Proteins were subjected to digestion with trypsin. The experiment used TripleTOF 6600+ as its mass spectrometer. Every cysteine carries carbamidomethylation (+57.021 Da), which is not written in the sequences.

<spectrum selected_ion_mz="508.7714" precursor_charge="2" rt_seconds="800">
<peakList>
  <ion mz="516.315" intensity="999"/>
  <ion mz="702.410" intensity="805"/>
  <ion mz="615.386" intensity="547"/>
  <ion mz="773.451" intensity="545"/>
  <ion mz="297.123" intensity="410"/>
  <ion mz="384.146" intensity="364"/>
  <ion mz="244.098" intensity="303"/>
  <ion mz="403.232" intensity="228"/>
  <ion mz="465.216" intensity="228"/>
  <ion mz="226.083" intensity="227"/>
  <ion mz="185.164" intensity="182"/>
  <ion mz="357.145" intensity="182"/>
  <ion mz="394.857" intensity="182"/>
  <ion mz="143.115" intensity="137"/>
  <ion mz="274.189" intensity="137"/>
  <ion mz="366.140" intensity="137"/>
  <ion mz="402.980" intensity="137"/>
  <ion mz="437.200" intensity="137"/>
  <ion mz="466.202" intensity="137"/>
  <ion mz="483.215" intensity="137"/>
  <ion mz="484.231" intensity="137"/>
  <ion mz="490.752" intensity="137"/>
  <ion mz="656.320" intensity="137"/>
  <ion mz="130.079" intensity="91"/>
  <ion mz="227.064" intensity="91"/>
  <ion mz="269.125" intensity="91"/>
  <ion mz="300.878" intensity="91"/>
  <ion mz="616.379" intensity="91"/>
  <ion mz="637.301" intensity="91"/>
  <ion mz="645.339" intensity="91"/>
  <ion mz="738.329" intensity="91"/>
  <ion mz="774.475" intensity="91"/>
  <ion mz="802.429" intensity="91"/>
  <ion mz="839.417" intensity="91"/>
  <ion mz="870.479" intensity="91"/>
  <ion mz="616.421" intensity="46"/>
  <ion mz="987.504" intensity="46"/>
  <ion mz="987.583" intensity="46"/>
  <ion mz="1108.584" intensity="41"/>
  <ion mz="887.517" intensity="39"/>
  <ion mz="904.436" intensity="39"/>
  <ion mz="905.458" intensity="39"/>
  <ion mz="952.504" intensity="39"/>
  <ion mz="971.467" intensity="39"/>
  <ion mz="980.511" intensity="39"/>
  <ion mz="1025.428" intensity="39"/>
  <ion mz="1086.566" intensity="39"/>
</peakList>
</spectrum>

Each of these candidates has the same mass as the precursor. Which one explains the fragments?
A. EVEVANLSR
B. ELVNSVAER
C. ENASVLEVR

ENASVLEVR, option C.

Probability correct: 99%
Annotation: y2 274.189 | y3 403.232 | y4 516.315 | y5 615.386 | y6 702.410 | y7 773.451 | y8-NH3 870.479 | b2-H2O 226.083 | b2-NH3 227.064 | b3-H2O 297.123 | b4-H2O 384.146 | b5-H2O 483.215